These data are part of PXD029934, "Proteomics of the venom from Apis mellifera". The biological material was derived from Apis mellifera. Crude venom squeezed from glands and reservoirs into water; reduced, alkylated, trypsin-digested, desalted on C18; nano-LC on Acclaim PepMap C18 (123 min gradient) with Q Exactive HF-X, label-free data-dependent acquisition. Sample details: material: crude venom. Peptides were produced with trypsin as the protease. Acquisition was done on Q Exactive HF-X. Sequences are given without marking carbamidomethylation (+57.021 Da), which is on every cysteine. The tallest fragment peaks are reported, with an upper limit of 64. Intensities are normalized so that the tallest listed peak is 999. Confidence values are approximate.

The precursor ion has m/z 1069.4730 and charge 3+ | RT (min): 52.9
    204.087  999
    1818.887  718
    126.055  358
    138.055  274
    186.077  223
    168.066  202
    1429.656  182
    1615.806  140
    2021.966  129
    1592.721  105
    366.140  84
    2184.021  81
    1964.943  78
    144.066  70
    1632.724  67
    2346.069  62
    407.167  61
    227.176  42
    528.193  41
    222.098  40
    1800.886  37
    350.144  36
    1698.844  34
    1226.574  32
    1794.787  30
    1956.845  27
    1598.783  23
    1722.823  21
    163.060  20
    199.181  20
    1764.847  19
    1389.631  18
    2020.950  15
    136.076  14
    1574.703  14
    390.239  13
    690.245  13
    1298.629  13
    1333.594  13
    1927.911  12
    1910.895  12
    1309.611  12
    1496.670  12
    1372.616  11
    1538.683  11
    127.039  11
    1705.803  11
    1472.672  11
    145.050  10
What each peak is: y11+ at 1226.574 | y12+ +Y at 1389.631 | b2+ +II at 227.176 | b3+ +Y at 390.239 | b11+ at 1298.629 | y12-NH3+ at 1372.616 | a2+ at 199.181 | ox HexNAc fragment at 138.055 | ox HexNAc fragment at 144.066 | ox HexNAc-2H2O at 168.066 | ox HexNAc-H2O at 186.077 | ox HexNAc at 204.087 | ox HexHexNAc at 366.140 | ox Hex2HexNAc at 528.193 | Y0+ at 1615.806 | Y1+ at 1818.887 | Y1+Fuc+ at 1964.943 | Y2+ at 2021.966 | Y3+ at 2184.021 | Y4+ at 2346.069 | imm(Y) at 136.076
Candidate peptides:
- IIYPGTLWCGHGNK carrying about 1591 Da of N-glycan of unsettled composition, high
Observed mass: 3205.397 Da